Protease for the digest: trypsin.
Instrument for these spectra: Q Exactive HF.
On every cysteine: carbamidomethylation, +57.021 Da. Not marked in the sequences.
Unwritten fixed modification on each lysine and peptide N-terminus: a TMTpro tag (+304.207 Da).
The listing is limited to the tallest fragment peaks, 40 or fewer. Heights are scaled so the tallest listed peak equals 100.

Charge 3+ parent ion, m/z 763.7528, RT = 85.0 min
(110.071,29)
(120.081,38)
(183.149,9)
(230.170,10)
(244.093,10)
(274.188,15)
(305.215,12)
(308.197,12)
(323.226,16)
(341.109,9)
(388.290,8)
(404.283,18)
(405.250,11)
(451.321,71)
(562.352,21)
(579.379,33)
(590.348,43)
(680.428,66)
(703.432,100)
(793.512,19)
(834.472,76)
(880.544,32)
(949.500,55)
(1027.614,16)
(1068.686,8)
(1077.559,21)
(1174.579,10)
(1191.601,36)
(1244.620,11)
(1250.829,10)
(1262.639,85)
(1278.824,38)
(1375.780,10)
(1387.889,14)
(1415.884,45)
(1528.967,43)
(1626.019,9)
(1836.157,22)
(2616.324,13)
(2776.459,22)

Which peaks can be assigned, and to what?
immonium F at 120.081, int. DQ at 244.093, whole tag at 305.215, b1 at 404.283, y1 at 451.321, a3 at 562.352, y2 at 579.379, b3 at 590.348, y3 at 680.428, b4 at 703.432, y4 at 793.512, b5 at 834.472, y5 at 880.544, b6 at 949.500, y6 at 1027.614, b7 at 1077.559, b8-NH3 at 1174.579, b8 at 1191.601, b9-H2O at 1244.620, b9 at 1262.639

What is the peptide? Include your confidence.
VGELMDQNAFSLTQK
Assignment confidence: secure, 99%
Alternatives: n/a